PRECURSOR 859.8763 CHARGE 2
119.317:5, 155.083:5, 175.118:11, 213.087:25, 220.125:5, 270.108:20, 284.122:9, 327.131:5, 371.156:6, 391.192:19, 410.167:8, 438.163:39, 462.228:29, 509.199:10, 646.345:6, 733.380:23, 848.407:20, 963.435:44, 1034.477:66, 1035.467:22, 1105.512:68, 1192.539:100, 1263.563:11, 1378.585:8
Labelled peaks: y1 175.118 | internal PD 213.087 | internal GPD 270.108 | internal PDA 284.122 | internal GGPD 327.131 | internal PDAS 371.156 | y3 391.192 | b5-H2O 438.163 | y4 462.228 | b6-H2O 509.199 | y6 646.345 | y7 733.380 | y8 848.407 | y9 963.435 | y10 1034.477 | y11 1105.512 | y12 1192.539
Ranking:
  EGGPDASAADDSAIASER	0.99
Modified residues: none
Chemical formula: C67H107N21O32
Explained intensity: 89%
Bonds covered: 10 of 17
Neutral mass: 1717.738 Da
Stretches of unproven order: E1-A6, A13-I14, S16-E17

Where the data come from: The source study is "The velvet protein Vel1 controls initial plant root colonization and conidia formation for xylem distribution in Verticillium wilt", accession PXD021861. The sample was sourced from Verticillium dahliae JR2. The sample: strain: JR2; material: mycelium; medium: potato dextrose medium; time: 72 h growth; extract: GFP-Trap affinity pull-down. Peptides were produced with trypsin as the protease. Analysis was carried out on Q Exactive HF. The peak lists were processed by MaxQuant, which moves fragments of known charge to their 1+ m/z.